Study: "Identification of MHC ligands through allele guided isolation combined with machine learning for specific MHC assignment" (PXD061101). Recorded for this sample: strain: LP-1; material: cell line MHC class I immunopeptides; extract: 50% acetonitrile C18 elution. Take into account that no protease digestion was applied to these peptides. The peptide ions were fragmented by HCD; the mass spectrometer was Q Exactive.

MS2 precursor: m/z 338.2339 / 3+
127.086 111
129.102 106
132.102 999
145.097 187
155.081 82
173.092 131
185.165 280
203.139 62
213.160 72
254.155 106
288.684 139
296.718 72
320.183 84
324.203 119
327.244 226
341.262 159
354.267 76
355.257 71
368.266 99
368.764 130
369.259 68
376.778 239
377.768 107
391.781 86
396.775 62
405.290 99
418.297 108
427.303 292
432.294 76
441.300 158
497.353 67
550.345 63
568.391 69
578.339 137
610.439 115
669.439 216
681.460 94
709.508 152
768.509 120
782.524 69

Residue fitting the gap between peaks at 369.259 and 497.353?
A residue mass of 128.095, that of lysine (K), matches the observed gap of 128.094.

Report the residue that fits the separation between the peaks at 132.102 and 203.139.
gap=71.037; residue=alanine (A); residue mass=71.037

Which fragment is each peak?
132.102 y1 | 203.139 y2 | 213.160 b2 | 369.259 b3 | 497.353 b4 | 610.439 b5 | 709.508 b6 | 355.257 b6^2 | 441.300 b8^2 | 782.524 y7-H2O | 296.718 b5-H2O^2 | 396.775 b7-H2O^2 | 432.294 b8-H2O^2 | 185.165 a2 | 341.262 a3 | 145.097 int(TA-CO) | 155.081 int(TA-H2O) | 173.092 int(TA)

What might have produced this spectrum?
* IVRKLVTAL (0.99)

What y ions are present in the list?
y1 and y2.

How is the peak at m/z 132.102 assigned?
The ion y1 gives the peak at m/z 132.102; it corresponds to the last residue (L), charge 1+.

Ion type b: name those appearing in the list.
b2, b3, b4, b5, b6 and b8.